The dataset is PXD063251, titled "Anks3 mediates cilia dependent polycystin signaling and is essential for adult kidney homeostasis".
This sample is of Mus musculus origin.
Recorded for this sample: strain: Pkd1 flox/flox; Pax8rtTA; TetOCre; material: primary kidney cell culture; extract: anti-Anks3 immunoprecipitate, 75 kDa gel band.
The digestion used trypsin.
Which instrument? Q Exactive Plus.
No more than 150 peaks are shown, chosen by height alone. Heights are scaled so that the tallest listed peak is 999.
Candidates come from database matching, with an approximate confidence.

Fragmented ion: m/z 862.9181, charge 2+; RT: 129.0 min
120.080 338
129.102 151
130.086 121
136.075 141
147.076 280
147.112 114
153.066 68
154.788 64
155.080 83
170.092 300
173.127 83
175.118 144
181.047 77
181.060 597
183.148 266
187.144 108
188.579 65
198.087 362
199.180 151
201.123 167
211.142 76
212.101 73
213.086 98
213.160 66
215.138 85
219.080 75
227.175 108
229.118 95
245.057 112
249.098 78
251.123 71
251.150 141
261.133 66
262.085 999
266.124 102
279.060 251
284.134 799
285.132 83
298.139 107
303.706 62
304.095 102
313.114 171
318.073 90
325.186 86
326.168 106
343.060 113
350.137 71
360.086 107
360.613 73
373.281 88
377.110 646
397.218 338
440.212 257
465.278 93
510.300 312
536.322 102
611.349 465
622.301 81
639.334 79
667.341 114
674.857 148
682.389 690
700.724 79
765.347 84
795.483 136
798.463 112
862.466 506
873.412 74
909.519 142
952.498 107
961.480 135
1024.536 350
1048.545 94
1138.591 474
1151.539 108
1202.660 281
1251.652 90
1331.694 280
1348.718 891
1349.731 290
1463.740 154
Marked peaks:
* 147.076 = y1+ +Q
* 284.134 = y2+ +H
* 397.218 = y3+ +L
* 510.300 = y4+ +L
* 611.349 = y5+ +T
* 682.389 = y6+ +A
* 795.483 = y7+ +I
* 909.519 = y8+ +N
* 1024.536 = y9+ +D
* 1138.591 = y10+ +N
* 1251.652 = y11+ +L
* 1348.718 = y12+ +P
* 674.857 = y12++
* 1463.740 = y13+ +D
* 262.085 = b2+ +NM(+15.99)
* 377.110 = b3+ +D
* 266.124 = y2-H2O+
* 1331.694 = y12-NH3+
* 198.087 = b2-CH4SO+
* 245.057 = b2-NH3+
* 313.114 = b3-CH4SO+
* 360.086 = b3-NH3+
* 183.148 = PL-CO internal
* 187.144 = TL-CO internal
* 199.180 = LL-CO internal
* 211.142 = PL internal
* 213.086 = DP internal
* 215.138 = TL internal
* 227.175 = LL internal
* 251.150 = LH internal
* 325.186 = PLN internal
* 326.168 = DPL internal
* 440.212 = DPLN internal
* 465.278 = TLLH internal
* 667.341 = PLNDNI internal
* 1349.731 = y12+ M+1
Possible peptides:
1. NM(+15.99)DPLNDNIATLLHQ, 99%
Mods: oxidation on M2 | Elemental formula: C72H117N21O26S | Precursor error: +1.0 ppm | Backbone bonds with an ion: 13 of 14 | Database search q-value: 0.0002 | Protein match: Myosin-9 (Myh9, Q8VDD5) | Cleavage: one end was not made by the enzyme